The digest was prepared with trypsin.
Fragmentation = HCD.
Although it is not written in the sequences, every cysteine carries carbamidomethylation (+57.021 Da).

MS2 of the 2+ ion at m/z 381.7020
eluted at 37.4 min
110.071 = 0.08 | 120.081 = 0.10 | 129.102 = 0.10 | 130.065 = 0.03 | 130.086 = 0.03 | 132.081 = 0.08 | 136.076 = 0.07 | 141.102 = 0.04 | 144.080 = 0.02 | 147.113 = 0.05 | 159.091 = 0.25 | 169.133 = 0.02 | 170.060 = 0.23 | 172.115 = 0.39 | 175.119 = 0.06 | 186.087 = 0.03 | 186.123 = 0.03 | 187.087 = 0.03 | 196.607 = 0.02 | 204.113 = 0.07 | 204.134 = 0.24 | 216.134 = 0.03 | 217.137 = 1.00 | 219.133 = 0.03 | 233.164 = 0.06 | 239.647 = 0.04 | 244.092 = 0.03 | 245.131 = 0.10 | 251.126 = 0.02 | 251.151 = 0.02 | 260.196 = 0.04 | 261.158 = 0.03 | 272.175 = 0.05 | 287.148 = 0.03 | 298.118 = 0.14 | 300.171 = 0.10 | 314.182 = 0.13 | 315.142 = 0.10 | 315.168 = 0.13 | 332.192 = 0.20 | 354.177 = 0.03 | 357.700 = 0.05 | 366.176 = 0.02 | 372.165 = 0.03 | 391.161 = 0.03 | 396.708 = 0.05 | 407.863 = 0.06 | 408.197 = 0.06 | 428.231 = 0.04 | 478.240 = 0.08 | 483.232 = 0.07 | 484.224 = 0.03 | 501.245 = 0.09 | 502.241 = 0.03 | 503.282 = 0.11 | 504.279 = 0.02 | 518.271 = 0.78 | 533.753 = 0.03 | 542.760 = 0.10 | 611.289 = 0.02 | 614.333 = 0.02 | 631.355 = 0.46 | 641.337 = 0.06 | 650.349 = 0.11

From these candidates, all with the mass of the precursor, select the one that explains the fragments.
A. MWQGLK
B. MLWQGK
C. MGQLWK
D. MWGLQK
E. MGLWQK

MLWQGK, option B. Matched b and y ion counts: 3 for A, 6 for B, 2 for C, 2 for D and 2 for E.

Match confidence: almost certain
Peak assignments:
217.14  a(2)
518.27  y(4)
631.36  y(5)
159.09  W immonium
204.13  y(2)
332.19  y(3)
315.17  y(3)-NH3
314.18  y(3)-H2O
245.13  b(2)
129.10  y(1)-H2O
300.17  internal LW
501.25  y(4)-NH3
272.18  internal LW-CO
147.11  y(1)
428.23  internal LWQ
186.12  y(2)-H2O
130.09  y(1)-NH3
372.17  internal WQG
186.09  internal QG
614.33  y(5)-NH3
251.13  y(4)-NH3^2